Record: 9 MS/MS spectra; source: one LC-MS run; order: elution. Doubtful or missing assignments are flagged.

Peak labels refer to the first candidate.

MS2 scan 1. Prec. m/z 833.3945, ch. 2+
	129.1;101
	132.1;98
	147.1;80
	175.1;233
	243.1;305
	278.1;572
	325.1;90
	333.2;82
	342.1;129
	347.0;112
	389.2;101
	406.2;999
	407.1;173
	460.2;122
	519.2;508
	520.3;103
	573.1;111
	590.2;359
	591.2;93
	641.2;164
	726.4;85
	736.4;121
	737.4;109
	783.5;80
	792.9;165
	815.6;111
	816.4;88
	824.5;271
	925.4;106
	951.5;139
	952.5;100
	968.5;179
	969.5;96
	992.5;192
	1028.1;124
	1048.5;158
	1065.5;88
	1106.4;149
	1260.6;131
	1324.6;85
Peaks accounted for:
* 175.1 = y1
* 278.1 = y2
* 389.2 = y3-17
* 406.2 = y3
* 407.1 = y3+i
* 519.2 = y4
* 520.3 = y4+i
* 590.2 = y5
* 591.2 = y5+i
* 641.2 = b5
* 726.4 = a6
* 736.4 = b6-18
* 824.5 = parent-18(2+)
* 925.4 = b8
* 1048.5 = a9
* 1260.6 = b11
First choice: QENIRINGC[Trioxidation]AIQCR
Confidence: strong, 85%

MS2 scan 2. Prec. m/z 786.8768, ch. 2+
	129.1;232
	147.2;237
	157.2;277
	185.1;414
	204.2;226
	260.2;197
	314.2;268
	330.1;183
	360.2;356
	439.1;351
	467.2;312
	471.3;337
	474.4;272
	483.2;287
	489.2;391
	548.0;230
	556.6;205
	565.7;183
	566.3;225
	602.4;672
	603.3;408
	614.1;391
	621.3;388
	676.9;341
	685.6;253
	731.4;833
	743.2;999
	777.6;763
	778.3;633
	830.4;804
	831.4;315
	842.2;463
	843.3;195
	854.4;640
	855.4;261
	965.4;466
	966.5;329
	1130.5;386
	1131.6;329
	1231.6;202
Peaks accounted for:
* 129.1 = y1-18
* 147.2 = y1
* 157.2 = a2
* 185.1 = b2
* 204.2 = y2
* 314.2 = b3
* 360.2 = y3
* 439.1 = a4
* 467.2 = b4
* 489.2 = y4
* 602.4 = y5
* 614.1 = b5
* 731.4 = y6
* 743.2 = b6
* 777.6 = parent-18(2+)
* 830.4 = y7
* 831.4 = y7+i
* 842.2 = b7
* 843.3 = b7+i
First choice: IAEEFEVELERGK plus an aluminium ion in place of three protons (+23.958 Da), site not determined
Confidence: strong, 90%

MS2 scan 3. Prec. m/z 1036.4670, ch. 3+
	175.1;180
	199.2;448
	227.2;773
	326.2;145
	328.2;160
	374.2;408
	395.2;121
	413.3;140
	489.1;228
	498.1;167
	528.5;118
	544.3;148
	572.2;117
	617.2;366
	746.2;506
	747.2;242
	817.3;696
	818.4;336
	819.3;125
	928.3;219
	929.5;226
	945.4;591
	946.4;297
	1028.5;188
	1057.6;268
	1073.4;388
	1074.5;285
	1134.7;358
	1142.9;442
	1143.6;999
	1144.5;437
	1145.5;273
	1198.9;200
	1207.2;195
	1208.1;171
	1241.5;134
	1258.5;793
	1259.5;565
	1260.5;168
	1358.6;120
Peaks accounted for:
* 175.1 = y1
* 199.2 = a2
* 227.2 = b2
* 374.2 = y3
* 395.2 = b7(2+)
* 489.1 = y4
* 617.2 = y5
* 746.2 = y6
* 747.2 = y6+i
* 817.3 = y7
* 818.4 = y7+i
* 928.3 = y8-17
* 929.5 = y16-18(2+)
* 945.4 = y8
* 946.4 = y8+i
* 1073.4 = y9
* 1358.6 = b24-18(2+)
First choice: LLISMCQGNR[Deamidated]DESQNVNMQQAEQDAQR
Confidence: moderate, 65%
Other contenders: LLISMCQGNRDESQN[Deamidated]VNMQQAEQDAQR (very weak, 5%)

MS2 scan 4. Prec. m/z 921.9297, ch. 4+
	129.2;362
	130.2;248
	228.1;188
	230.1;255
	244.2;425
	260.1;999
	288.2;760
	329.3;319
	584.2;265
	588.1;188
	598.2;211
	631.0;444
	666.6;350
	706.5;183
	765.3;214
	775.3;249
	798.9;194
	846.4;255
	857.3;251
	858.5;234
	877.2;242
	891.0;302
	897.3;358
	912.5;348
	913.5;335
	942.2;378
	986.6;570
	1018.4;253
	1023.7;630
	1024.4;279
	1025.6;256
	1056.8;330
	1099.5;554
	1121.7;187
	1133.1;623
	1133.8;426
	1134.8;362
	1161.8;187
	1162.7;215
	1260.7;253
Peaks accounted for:
* 129.2 = y1-18
* 244.2 = y2
* 260.1 = a2
* 288.2 = b2
* 584.2 = y6
* 598.2 = b5-18
* 666.6 = y13(2+)
* 897.3 = y17(2+)
* 942.2 = y27(3+)
* 1018.4 = y10-17
* 1023.7 = y29(3+)
* 1056.8 = y30(3+)
* 1099.5 = y31(3+)
* 1133.1 = y32(3+)
* 1161.8 = y22(2+)
* 1260.7 = y12
First choice: TWTQVLMGQSDDKADVDMDTDAPQVSHKPGGEPK as its M+1 isotope
Confidence: strong, 90%

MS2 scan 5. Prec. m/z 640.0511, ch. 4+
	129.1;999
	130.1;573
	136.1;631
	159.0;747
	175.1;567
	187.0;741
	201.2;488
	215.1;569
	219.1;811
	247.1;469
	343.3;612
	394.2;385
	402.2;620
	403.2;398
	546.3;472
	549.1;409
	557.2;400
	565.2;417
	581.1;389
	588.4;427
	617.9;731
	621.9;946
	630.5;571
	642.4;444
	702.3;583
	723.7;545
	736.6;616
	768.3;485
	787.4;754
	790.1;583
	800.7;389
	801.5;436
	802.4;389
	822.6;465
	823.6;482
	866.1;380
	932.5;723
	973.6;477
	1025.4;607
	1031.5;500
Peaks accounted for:
* 136.1 = imm Y
* 175.1 = y1
* 219.1 = b2
* 402.2 = y3
* 736.6 = y12(2+)
* 787.4 = y6
* 822.6 = y14(2+)
* 866.1 = y15(2+)
* 973.6 = y8
First choice: SMEYSEVSATFTHLADTHFVQR as its M+1 isotope
Confidence: very strong, 99%

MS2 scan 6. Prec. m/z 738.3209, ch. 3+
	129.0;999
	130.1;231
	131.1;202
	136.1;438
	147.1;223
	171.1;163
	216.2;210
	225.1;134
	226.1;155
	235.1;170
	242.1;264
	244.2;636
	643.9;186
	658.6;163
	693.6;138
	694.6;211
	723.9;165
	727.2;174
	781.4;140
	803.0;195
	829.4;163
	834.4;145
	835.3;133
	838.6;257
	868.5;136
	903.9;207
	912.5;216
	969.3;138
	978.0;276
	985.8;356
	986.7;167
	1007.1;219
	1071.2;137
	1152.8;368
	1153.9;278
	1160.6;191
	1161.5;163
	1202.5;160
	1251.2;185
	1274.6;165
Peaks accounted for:
* 129.0 = y1-18
* 136.1 = imm Y
* 147.1 = y1
* 216.2 = b2
* 226.1 = y2-18
* 244.2 = y2
* 658.6 = b11(2+)
* 723.9 = b12(2+)
* 803.0 = b14(2+) or y14(2+)
* 829.4 = b15-18(2+)
* 838.6 = b15(2+)
* 903.9 = b16(2+)
* 985.8 = b17(2+)
* 1202.5 = b10
First choice: SKYDDITPEDIMSAAMYPK with a calcium ion in place of two protons (+37.947 Da) (unlocalised)
Confidence: strong, 90%

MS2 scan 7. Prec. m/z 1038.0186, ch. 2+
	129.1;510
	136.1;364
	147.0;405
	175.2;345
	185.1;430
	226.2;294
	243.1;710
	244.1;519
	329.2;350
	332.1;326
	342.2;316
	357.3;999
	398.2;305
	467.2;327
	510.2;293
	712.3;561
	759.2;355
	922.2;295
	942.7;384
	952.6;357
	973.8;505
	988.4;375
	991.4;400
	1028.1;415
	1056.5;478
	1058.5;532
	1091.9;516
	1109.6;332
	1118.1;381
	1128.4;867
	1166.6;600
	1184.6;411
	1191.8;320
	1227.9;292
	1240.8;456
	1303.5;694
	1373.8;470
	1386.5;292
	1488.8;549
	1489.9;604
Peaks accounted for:
* 129.1 = y1-18
* 147.0 = y1
* 185.1 = a2
* 357.3 = y3
* 712.3 = y6
* 942.7 = y8
* 1056.5 = y10
* 1373.8 = y13
* 1488.8 = y14
* 1489.9 = y14+i
First choice: LVNQMDADMGGTEILEPLK as its M+1 isotope
Confidence: moderate, 70%

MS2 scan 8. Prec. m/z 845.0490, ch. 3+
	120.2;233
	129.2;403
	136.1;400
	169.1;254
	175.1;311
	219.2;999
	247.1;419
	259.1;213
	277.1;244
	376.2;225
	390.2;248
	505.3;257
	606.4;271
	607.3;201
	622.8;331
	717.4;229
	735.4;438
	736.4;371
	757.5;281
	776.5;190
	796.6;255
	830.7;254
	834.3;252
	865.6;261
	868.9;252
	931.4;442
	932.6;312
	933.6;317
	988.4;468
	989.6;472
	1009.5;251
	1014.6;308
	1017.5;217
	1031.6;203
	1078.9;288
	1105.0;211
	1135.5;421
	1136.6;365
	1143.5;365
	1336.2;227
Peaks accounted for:
* 120.2 = imm F
* 136.1 = imm Y
* 175.1 = y1
* 219.2 = a2
* 247.1 = b2
* 259.1 = y2-17
* 376.2 = b3
* 390.2 = y3
* 505.3 = b4
* 606.4 = y5
* 622.8 = y16(3+)
* 717.4 = y6-18 or y13-18(2+)
* 735.4 = y6
* 834.3 = y7
* 931.4 = y8
* 933.6 = y16(2+)
* 988.4 = y9
* 1135.5 = y10
* 1136.6 = y10+i
First choice: VFEEYKDFSTQFGPVECLNTR with an aluminium ion in place of three protons (+23.958 Da); the site is not settled
Confidence: strong, 90%

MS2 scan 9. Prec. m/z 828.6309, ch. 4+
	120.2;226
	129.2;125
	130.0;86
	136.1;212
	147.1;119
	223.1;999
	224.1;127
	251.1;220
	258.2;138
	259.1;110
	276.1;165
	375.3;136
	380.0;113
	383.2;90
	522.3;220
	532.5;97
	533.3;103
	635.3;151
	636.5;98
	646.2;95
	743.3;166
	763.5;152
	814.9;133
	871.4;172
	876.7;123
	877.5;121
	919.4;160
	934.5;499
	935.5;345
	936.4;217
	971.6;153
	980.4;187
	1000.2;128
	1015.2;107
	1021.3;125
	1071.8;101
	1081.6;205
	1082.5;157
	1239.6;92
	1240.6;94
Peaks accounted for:
* 120.2 = imm F
* 129.2 = y1-18
* 136.1 = imm Y
* 147.1 = y1
* 223.1 = a2
* 251.1 = b2
* 258.2 = y2-18 or b4-18(2+)
* 276.1 = y2
* 375.3 = y3
* 380.0 = b3
* 522.3 = y4
* 533.3 = b4
* 635.3 = y5
* 646.2 = b5
* 763.5 = y7
* 871.4 = b14-18(2+)
* 934.5 = y9
* 935.5 = y9+i
* 980.4 = b16(2+)
* 1000.2 = b8-18
* 1021.3 = y27(3+)
* 1081.6 = y10
* 1082.5 = y10+i
* 1239.6 = y12
First choice: SYEELEENYTRAYSEALSAFGNGALFVEK, carrying an aluminium ion in place of three protons (+23.958 Da) at an undetermined site
Confidence: strong, 90%

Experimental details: The sample derives from Xenopus laevis. Sample conditions: material: egg extract; extract: biotinylated H3.3 N-terminal tail peptide pull-down, streptavidin beads. Peptides were generated by digestion with trypsin. Data were collected with HCD fragmentation on Orbitrap Fusion. The fragment scans are low resolution (about ±0.5 m/z).